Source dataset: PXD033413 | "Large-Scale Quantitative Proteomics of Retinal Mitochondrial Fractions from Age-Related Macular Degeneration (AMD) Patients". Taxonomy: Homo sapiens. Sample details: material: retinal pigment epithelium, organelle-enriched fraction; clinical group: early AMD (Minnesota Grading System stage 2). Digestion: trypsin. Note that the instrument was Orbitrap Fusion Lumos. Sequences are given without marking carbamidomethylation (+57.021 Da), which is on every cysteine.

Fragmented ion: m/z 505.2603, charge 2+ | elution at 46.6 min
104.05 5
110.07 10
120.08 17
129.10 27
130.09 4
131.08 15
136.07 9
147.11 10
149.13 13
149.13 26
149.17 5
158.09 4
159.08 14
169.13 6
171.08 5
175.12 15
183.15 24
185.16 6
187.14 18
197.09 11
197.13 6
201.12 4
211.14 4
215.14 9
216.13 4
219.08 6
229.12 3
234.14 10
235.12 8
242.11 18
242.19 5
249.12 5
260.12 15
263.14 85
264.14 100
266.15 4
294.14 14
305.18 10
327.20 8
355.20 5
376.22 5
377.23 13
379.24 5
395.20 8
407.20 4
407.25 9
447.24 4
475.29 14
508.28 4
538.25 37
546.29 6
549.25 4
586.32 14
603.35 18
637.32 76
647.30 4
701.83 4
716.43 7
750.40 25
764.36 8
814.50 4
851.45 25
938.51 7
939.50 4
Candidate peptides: {"SATIVMMTR": 0.99}
Chemical formula: C41H76N12O13S2; Calculated monoisotopic mass: 1008.5096 Da; Precursor error: -3.5 ppm; Matched intensity: 29%; Backbone bonds with an ion: 6 of 8; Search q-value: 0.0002; Organism: Homo sapiens
What each peak is: 175.12 [y1], 407.20 [y3], 538.25 [y4], 637.32 [y5], 750.40 [y6], 851.45 [y7], 159.08 [b2], 260.12 [b3], 158.09 [y1-NH3], 242.11 [b3-H2O], 355.20 [b4-H2O], 131.08 [a2], 104.05 [imm. M]